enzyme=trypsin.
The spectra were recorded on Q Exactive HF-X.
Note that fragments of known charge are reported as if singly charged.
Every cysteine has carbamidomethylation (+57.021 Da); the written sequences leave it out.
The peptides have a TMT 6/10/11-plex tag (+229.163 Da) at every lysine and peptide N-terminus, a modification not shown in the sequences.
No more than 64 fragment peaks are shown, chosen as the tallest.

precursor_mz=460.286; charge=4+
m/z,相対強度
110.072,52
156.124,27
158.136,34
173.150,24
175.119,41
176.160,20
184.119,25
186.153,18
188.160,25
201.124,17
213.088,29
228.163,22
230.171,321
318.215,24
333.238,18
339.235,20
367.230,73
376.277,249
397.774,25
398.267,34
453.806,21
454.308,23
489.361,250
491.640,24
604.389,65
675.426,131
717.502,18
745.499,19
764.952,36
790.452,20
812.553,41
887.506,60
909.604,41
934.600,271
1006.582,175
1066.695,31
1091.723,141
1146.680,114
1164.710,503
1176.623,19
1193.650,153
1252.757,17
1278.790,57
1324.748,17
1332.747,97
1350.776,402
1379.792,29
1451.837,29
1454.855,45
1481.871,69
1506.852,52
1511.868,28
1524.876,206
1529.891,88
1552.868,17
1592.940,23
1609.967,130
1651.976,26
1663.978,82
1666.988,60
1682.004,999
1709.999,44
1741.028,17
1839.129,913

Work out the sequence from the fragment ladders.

The precursor is at m/z 460.286, its charge is 4+, and its neutral mass is 1837.115 Da.

y series, read from the C-terminus, beginning at water plus a proton (19.018):
y1 376.277: +357.259 = K(+229.16)
y2 489.361: +113.084 = L/I
y3 604.389: +115.028 = D
y4 675.426: +71.037 = A
y5 790.452: +115.026 = D
y6 887.506: +97.054 = P
From the final y ion to the whole peptide (MH+): 950.62 = an open gap

What the steps support is <950.62>PDADLK; they leave the rest open. Read L as L or I.

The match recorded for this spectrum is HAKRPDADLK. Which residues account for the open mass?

950.62 Da is [TMT6plex]-HAK[TMT6plex]R, whose residues add up to 950.618.
The whole peptide comes to 1837.114 Da, against 1837.115 measured.

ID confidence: almost certain, 99%
Matched peaks: 230.17 is tag ion, 934.60 is b4-NH3, 489.36 is y2, 376.28 is y1, 675.43 is y4, 1146.68 is b6-NH3, 1332.75 is b8-NH3, 367.23 is b1, 604.39 is y3, 887.51 is y6, 110.07 is immonium H, 398.27 is b3++, 184.12 is b1++, 790.45 is y5, 339.24 is a1